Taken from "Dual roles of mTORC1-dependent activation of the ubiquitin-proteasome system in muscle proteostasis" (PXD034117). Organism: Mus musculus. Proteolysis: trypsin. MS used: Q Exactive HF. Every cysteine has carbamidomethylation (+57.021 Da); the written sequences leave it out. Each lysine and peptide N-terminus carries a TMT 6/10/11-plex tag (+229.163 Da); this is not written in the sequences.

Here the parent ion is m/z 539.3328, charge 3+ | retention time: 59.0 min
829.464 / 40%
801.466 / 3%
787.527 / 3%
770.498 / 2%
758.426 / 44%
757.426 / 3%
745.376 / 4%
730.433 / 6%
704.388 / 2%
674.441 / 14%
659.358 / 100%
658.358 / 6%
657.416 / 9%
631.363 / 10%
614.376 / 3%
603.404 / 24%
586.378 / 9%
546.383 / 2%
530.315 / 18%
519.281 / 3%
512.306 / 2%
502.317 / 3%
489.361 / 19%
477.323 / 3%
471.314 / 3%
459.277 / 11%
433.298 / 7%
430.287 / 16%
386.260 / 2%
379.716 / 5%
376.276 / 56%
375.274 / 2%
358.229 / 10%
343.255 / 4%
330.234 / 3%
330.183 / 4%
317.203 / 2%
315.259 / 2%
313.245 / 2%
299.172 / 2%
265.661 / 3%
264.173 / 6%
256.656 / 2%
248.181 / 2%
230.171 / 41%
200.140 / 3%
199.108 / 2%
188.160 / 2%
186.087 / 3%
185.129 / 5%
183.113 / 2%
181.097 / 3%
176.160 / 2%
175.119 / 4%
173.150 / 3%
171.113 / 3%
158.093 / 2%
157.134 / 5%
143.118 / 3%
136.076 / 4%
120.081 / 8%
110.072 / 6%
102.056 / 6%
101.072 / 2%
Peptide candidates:
1. QTAEVALANLK 99%
Modifications: only the fixed ones
Molecular formula: C66[13C]8H128N16[15N]2O21
Precursor error: +3.4 ppm
Intensity explained: 78%
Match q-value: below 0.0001
Neutral mass: 1614.977 Da
Order not fixed by the main ion series: none
Peaks accounted for: 659.358 = b4+, 376.276 = y1+, 758.426 = b5+, 230.171 = whole tag, 829.464 = b6+, 603.404 = y3+, 489.361 = y2+, 530.315 = b3+, 674.441 = y4+, 459.277 = b2+, 631.363 = a4+, 358.229 = b1+, 657.416 = y4-NH3+, 586.378 = y3-NH3+, 730.433 = a5+, 102.056 = immonium E, 157.134 = internal AL-CO, 185.129 = internal AL, 787.527 = y5+, 186.087 = internal AN, 502.317 = a3+, 171.113 = internal VA, 143.118 = internal VA-CO, 801.466 = a6+, 330.234 = a1+, 512.306 = b3-H2O+, 101.072 = immonium Q, 299.172 = internal LAN, 770.498 = y5-NH3+, 158.093 = internal AN-CO